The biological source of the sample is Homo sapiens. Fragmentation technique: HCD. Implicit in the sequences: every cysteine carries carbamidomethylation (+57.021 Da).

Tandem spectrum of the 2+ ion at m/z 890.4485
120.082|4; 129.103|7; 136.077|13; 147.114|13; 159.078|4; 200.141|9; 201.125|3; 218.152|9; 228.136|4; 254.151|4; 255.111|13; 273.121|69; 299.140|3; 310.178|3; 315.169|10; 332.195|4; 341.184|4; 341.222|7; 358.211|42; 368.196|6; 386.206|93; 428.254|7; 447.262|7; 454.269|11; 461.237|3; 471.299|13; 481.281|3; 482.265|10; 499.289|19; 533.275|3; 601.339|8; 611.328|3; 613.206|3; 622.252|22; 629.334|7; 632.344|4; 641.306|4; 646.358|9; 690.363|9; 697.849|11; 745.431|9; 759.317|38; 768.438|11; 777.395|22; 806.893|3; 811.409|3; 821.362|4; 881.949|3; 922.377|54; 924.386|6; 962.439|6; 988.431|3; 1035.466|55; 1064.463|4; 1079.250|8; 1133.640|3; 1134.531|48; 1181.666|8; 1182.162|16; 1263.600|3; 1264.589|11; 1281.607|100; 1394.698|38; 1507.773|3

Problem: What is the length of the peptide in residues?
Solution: 15 amino acid residues.

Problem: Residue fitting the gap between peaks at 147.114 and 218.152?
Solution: The distance between the peaks is 71.038, which fits the residue mass of alanine (A), 71.037.

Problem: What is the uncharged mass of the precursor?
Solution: 1778.882 Da [(m/z − 1.00728) × 2].

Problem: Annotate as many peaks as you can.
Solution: y1+ (147.114), y2+ (218.152), y5+ (622.252), y6+ (759.317), y7+ (922.377), y8+ (1035.466), y9+ (1134.531), y10+ (1281.607), y10++ (641.306), y11+ (1394.698), y11++ (697.849), y12+ (1507.773), y13++ (811.409), b2+ (159.078), b3+ (273.121), b4+ (386.206), b5+ (499.289), b6+ (646.358), b7+ (745.431), y1-H2O+ (129.103), y2-H2O+ (200.141), y2-NH3+ (201.125), y3-H2O+ (315.169), y10-H2O+ (1263.600), y10-NH3+ (1264.589), b3-H2O+ (255.111), b4-H2O+ (368.196), b5-H2O+ (481.281), b5-NH3+ (482.265), b6-NH3+ (629.334), a4+ (358.211), a5+ (471.299), internal-NL (228.136), internal-NLI (341.222), internal-SNLI (428.254), immonium F (120.082), immonium Y (136.077)

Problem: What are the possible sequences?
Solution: ASNLIFVLYHCEN[Deamidated]AK, near certain

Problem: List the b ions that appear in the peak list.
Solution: b2, b3, b4, b5, b6 and b7.